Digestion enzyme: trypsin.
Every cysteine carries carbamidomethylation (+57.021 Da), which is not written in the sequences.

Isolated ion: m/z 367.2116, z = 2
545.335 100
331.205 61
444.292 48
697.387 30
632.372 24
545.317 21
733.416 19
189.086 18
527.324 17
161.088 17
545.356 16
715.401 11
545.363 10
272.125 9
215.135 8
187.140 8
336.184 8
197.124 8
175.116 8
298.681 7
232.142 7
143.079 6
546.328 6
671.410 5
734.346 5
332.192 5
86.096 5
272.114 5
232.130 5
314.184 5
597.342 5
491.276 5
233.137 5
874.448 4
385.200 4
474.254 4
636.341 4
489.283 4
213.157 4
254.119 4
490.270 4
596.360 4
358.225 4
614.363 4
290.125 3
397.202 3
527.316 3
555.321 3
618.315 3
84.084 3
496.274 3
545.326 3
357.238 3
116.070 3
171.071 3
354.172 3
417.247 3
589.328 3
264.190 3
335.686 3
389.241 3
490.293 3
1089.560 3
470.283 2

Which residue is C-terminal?
R, arginine.

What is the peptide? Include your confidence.
1) TSTIVGR: secure, 99%

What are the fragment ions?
[(86.096, "immonium L/I"), (161.088, "a2"), (175.116, "y1"), (189.086, "b2"), (213.157, "internal IV"), (215.135, "internal TI"), (232.142, "y2"), (272.125, "b3-H2O"), (314.184, "y3-NH3"), (331.205, "y3"), (385.200, "b4-H2O"), (444.292, "y4"), (527.324, "y5-H2O"), (545.335, "y5"), (614.363, "y6-H2O"), (632.372, "y6"), (733.416, "precursor")]

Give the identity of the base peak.
Ion: y5. m/z: 545.335. Corresponds to the last 5 residues (TIVGR), charge 1+.